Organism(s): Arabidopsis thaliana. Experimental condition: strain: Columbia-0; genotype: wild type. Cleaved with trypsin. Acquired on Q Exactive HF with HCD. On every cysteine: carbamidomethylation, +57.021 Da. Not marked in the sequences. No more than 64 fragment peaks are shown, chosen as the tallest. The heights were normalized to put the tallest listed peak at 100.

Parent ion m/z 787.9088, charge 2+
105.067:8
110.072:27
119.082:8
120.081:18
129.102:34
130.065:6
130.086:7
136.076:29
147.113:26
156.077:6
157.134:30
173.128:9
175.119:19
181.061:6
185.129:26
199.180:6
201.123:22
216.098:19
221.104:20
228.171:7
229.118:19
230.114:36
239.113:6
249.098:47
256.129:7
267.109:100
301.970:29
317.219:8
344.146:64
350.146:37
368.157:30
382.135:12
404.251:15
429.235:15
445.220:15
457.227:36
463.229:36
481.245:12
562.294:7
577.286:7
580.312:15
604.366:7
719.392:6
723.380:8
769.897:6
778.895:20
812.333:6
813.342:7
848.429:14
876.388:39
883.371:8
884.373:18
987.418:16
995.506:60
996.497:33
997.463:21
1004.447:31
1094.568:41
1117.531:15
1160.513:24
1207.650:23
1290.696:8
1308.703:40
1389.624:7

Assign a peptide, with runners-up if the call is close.
EHTLVFEDSISGIK - secure

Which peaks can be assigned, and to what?
110.072 is H immonium | 120.081 is F immonium | 129.102 is y1-H2O | 130.086 is y1-NH3 | 147.113 is y1 | 173.128 is internal SI-CO | 201.123 is internal SI | 239.113 is a2 | 249.098 is b2-H2O | 267.109 is b2 | 317.219 is y3 | 350.146 is b3-H2O | 368.157 is b3 | 404.251 is y4 | 463.229 is b4-H2O | 481.245 is b4 | 562.294 is b5-H2O | 577.286 is b10-H2O++ | 580.312 is b5 | 604.366 is y6 | 719.392 is y7 | 723.380 is y13++ | 778.895 is parent-H2O++ | 848.429 is y8 | 995.506 is y9 | 1094.568 is y10 | 1207.650 is y11 | 1290.696 is y12-H2O | 1308.703 is y12
Further peaks fit a co-eluting peptide: IDDLLQSPDCLER [z=2] - 175.119 is y1 | 229.118 is b2 | 344.146 is b3 | 457.227 is b4 | 876.388 is y7 | 1004.447 is y8 | 1117.531 is y9